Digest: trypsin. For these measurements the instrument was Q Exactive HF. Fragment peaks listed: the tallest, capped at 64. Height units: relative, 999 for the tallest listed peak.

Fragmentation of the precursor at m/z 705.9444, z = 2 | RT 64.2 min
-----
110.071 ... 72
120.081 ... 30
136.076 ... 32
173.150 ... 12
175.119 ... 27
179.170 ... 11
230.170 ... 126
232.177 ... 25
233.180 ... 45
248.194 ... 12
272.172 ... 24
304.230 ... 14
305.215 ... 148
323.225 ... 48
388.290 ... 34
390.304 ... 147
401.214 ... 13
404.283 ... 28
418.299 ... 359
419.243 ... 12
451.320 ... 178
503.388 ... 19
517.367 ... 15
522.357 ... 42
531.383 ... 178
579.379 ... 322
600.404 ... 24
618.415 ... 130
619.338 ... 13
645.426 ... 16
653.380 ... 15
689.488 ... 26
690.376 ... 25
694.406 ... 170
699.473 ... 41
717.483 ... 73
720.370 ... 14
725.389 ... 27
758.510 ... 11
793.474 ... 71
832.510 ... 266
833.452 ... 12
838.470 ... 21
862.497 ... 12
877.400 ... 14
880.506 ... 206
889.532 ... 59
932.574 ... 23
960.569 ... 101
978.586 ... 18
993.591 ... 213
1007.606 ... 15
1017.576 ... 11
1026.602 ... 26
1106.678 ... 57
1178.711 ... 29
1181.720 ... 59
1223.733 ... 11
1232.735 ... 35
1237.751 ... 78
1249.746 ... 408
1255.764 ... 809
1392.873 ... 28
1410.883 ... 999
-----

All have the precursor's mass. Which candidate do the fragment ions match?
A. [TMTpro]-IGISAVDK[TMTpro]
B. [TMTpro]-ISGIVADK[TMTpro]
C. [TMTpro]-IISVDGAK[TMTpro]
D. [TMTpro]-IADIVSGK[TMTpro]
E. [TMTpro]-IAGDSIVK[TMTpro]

The peptide is [TMTpro]-IISVDGAK[TMTpro] (C).

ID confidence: very strong
Fragment matches: 305.215: whole tag | 390.304: a(1) | 418.299: b(1) | 451.320: y(1) | 503.388: a(2) | 522.357: y(2) | 531.383: b(2) | 579.379: y(3) | 600.404: b(3)-H2O | 618.415: b(3) | 689.488: a(4) | 694.406: y(4) | 699.473: b(4)-H2O | 717.483: b(4) | 793.474: y(5) | 832.510: b(5) | 862.497: y(6)-H2O | 880.506: y(6) | 889.532: b(6) | 932.574: a(7) | 960.569: b(7) | 993.591: y(7) | 1410.883: precursor